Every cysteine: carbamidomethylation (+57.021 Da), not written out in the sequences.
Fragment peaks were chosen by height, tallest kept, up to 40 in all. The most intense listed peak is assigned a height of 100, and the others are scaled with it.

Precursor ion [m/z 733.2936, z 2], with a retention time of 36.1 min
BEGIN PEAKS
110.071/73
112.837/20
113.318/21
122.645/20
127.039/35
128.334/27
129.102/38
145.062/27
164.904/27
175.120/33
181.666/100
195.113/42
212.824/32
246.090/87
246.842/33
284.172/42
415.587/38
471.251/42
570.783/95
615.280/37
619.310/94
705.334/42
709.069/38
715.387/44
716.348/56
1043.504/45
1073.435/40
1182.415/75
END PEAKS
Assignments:
m/z 110.071: imm(H)
m/z 129.102: y1-H2O+
m/z 246.090: b2+
m/z 284.172: y2+
m/z 1073.435: y9+
m/z 1182.415: b10+
Call: MNFSHGDYDDHK
Match confidence: 90%
Modifications: none | Precursor error: -0.1 ppm | Bond coverage: 3 of 11 | Protein match: Pyruvate kinase (pyk, P9WKE5) | Residues: 34-45 | Protein's organism: Mycobacterium tuberculosis | Neutral mass: 1464.573 Da

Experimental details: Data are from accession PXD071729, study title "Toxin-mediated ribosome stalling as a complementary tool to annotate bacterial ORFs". In terms of species, the sample is from Mycobacterium tuberculosis H37Rv. Digestion was done with trypsin. Acquired on Orbitrap Eclipse.